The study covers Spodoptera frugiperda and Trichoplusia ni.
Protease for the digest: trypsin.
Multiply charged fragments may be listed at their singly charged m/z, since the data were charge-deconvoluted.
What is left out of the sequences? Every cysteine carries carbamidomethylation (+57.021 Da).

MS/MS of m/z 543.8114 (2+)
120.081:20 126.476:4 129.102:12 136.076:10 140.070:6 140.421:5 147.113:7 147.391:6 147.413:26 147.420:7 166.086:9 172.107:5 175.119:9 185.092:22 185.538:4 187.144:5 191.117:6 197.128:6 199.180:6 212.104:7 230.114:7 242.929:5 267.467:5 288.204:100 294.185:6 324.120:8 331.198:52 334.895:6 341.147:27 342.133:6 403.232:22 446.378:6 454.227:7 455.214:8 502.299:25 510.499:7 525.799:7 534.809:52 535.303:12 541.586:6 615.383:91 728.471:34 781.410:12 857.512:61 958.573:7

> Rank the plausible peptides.
QTEILVDLR
Assignment confidence: 99%

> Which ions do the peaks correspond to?
- 175.119: y1
- 212.104: b2-H2O
- 230.114: b2
- 288.204: y2
- 341.147: b3-H2O
- 342.133: b3-NH3
- 403.232: y3
- 454.227: b4-H2O
- 455.214: b4-NH3
- 502.299: y4
- 534.809: parent-H2O^2
- 535.303: parent-NH3^2
- 615.383: y5
- 728.471: y6
- 781.410: b7-H2O
- 857.512: y7

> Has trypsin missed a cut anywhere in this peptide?
It has none.

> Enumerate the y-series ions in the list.
y1, y2, y3, y4, y5, y6 and y7.

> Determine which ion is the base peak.
m/z 288.204 corresponds to y2, i.e. the last 2 residues (LR), charge 1+.